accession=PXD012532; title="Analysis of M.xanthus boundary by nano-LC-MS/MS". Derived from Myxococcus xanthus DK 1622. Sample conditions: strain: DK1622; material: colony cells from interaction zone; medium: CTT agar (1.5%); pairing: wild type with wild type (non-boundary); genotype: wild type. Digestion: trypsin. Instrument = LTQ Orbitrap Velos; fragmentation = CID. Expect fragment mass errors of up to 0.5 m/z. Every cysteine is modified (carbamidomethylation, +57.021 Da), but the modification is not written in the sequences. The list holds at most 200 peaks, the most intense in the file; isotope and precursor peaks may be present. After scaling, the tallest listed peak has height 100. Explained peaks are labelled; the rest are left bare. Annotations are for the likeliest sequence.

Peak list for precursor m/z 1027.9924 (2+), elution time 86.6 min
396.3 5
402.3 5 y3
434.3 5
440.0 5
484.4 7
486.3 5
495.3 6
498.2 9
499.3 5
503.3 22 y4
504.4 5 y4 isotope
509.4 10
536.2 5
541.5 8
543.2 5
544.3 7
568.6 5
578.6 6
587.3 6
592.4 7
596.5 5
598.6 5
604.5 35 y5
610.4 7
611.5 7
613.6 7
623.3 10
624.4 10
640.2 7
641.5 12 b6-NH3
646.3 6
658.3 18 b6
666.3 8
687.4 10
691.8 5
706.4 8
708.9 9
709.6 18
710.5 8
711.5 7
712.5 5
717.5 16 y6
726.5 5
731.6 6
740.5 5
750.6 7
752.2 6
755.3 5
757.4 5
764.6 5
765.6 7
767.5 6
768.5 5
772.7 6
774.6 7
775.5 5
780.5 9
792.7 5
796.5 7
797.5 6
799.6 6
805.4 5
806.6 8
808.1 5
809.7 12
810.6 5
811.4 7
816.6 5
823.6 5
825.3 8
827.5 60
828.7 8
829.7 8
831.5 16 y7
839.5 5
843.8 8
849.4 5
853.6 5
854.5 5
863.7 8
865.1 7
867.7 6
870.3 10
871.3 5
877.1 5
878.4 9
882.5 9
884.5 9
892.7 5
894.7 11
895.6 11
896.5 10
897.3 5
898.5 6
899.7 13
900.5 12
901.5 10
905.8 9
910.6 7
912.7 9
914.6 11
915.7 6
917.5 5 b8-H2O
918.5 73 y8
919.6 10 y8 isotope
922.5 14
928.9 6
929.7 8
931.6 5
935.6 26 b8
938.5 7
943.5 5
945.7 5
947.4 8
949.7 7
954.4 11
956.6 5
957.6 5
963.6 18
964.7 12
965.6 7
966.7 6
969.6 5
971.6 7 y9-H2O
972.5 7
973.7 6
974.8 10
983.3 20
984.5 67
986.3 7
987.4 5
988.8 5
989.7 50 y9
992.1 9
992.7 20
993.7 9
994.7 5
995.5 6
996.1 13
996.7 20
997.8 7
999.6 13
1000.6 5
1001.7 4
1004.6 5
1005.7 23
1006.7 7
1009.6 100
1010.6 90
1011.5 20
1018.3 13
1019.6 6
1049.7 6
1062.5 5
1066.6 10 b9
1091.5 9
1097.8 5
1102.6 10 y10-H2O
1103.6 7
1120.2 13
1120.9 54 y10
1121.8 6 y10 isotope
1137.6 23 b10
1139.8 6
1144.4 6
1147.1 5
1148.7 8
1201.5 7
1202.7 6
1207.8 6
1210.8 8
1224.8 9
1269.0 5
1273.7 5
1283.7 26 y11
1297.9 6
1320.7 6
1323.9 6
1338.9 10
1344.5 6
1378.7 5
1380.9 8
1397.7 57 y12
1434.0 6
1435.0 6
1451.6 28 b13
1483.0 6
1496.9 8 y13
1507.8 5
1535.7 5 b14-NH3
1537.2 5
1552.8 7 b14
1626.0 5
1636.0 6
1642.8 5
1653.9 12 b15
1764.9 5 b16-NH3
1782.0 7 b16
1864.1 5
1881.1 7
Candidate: DLTDNVNYMASNLTTQVR (very strong)
Modified residues: none
Error: -1.8 ppm
Share of listed intensity explained: 26%
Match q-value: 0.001
Protein's organism: Myxococcus xanthus
Neutral mass: 2053.970 Da
Residues whose order the peaks leave open: D1-N5, V17-R18